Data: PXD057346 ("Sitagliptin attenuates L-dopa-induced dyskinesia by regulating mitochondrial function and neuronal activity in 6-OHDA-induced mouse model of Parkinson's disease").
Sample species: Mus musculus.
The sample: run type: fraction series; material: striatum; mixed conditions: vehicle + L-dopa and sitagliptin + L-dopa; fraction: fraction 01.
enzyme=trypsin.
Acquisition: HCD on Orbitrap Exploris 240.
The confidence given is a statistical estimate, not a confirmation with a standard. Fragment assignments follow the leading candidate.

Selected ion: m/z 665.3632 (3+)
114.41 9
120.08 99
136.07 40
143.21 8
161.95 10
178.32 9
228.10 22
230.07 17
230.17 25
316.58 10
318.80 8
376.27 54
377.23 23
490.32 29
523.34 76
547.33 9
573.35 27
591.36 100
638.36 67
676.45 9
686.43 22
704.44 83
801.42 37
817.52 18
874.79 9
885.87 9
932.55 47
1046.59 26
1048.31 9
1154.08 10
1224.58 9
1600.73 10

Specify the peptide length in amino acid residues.
Peptide length = 12 residues.

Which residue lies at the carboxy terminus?
K, lysine.

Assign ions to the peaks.
m/z 591.36: b3
m/z 120.08: imm F
m/z 704.44: b4
m/z 523.34: y2
m/z 638.36: y3
m/z 376.27: y1
m/z 932.55: b6
m/z 136.07: imm Y
m/z 801.42: y4
m/z 490.32: b2
m/z 573.35: b3-H2O
m/z 1046.59: b7
m/z 230.17: cleaved tag
m/z 377.23: b1
m/z 686.43: b4-H2O
m/z 817.52: b5
m/z 230.07: int. DN
m/z 676.45: a4

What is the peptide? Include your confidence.
  [TMT6plex]-FITLIDNFYDFK[TMT6plex] (99%)

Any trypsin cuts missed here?
None were missed.

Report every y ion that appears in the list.
y1, y2, y3 and y4.